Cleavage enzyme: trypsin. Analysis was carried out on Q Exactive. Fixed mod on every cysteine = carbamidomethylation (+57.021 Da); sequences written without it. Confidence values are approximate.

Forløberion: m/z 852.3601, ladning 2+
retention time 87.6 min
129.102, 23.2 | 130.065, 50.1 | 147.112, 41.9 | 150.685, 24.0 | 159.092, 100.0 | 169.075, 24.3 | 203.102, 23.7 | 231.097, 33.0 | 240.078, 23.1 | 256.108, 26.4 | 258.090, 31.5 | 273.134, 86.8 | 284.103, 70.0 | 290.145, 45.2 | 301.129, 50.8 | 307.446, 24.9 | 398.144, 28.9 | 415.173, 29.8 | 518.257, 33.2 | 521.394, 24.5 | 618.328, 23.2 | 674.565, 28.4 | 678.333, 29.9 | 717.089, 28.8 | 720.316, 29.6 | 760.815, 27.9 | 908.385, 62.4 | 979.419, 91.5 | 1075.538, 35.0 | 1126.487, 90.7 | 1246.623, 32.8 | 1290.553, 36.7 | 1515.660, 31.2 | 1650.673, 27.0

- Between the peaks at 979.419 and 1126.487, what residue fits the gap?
  Gap of 147.068 observed, consistent with residue mass 147.068 for phenylalanine (F).

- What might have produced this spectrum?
  NWNYFADDETDSVK
Match confidence: very strong

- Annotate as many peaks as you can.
  129.102 (y1-H2O), 147.112 (y1), 159.092 (W immonium), 203.102 (internal ET-CO), 231.097 (internal ET), 273.134 (a2), 284.103 (b2-NH3), 301.129 (b2), 398.144 (b3-NH3), 415.173 (b3), 678.333 (y6), 908.385 (y8), 979.419 (y9), 1126.487 (y10)

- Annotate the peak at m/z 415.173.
  m/z: 415.173 | Ion: b3 | Description: the first 3 residues (NWN), charge 1+

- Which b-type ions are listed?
  b2 and b3.

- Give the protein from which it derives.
  DnaJ homolog subfamily C member 2 (DNAJC2, A0A671YCL6), residues 359 to 372.